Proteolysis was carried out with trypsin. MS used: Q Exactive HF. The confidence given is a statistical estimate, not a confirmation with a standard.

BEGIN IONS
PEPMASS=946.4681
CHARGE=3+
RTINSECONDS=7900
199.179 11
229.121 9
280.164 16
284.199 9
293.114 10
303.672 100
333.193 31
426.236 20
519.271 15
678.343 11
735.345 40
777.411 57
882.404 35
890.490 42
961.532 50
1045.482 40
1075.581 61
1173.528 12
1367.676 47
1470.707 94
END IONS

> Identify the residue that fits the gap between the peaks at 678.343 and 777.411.
Between the peaks lies a gap of 99.068, matching valine (V), for which the residue mass is 99.068.

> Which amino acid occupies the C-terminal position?
It is lysine (K).

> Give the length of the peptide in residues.
The peptide is 23 residues long.

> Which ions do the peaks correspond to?
ion	m/z
y2+ +WK	333.193
y3+ +W	519.271
y5+ +SE	735.345
y6+ +F	882.404
y7+ +Y	1045.482
y8+ +Q	1173.528
y11+ +PSL	1470.707
b6+	678.343
b7+ +V	777.411
b8+ +L	890.490
b9+ +A	961.532
b10+ +N	1075.581
b12+ +YE	1367.676
int(YE)	293.114
int(PSLQ)	426.236

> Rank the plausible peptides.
{"KGYVTEVLANYEPSLQYFSEWWK": "near certain"}

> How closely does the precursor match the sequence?
Calculated m/z: 946.4656; error: +2.7 ppm.

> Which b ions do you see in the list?
b6, b7, b8, b9, b10 and b12.

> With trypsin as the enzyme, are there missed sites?
1 found, after K1.

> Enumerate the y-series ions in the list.
y2, y3, y5, y6, y7, y8 and y11.